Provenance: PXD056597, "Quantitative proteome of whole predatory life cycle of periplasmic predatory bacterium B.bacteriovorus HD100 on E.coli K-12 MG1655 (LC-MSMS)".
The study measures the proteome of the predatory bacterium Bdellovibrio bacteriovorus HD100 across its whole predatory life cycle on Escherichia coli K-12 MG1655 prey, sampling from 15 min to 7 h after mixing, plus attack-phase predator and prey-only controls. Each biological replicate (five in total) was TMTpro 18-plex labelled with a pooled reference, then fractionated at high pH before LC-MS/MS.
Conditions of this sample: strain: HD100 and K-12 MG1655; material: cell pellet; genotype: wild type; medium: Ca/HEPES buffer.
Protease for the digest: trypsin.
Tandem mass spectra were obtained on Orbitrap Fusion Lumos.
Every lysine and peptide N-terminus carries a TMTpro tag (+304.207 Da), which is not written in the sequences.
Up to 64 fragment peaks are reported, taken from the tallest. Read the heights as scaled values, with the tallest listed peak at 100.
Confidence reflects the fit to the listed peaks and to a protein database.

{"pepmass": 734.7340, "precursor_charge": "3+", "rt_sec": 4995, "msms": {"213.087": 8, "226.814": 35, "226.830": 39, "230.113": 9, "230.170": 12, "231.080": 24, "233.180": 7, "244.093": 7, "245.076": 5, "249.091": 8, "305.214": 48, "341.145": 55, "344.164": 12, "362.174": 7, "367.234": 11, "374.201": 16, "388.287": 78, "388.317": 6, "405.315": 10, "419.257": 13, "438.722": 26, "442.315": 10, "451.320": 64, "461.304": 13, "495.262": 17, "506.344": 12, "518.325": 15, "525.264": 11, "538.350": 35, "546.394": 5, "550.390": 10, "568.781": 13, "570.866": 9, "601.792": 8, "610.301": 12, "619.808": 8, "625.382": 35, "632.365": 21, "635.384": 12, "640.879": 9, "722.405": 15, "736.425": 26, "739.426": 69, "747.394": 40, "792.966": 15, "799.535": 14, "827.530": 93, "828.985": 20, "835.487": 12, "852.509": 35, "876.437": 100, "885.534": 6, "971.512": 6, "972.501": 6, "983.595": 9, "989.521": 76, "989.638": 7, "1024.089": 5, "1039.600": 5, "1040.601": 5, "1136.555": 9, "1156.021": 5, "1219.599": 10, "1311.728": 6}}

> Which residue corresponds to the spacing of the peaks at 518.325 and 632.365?
The gap is 114.040, which matches asparagine (N), residue mass 114.043.

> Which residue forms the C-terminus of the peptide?
Lysine, i.e. K.

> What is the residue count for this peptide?
Its length is 14 residues.

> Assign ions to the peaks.
y1 +K at 451.320, y2 +S at 538.350, y3 +S at 625.382, y4 +N at 739.426, y5 +L at 852.509, b1 +N at 419.257, b2 +V at 518.325, b3 +N at 632.365, b4 +D at 747.394, b5 +E at 876.437, b6 +L at 989.521, b7 +M[Oxidation] at 1136.555, y4-NH3 at 722.405, y5-NH3 at 835.487, b6-H2O at 971.512, b6-NH3 at 972.501, b8-H2O at 1219.599, internal M[Oxidation]T-H2O at 231.080, internal DE at 245.076, internal M[Oxidation]T at 249.091, internal LM[Oxidation]T-H2O at 344.164, internal LM[Oxidation]T at 362.174, cleaved tag at 305.214

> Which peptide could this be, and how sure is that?
NVNDELM[Oxidation]TLLNSSK - 99%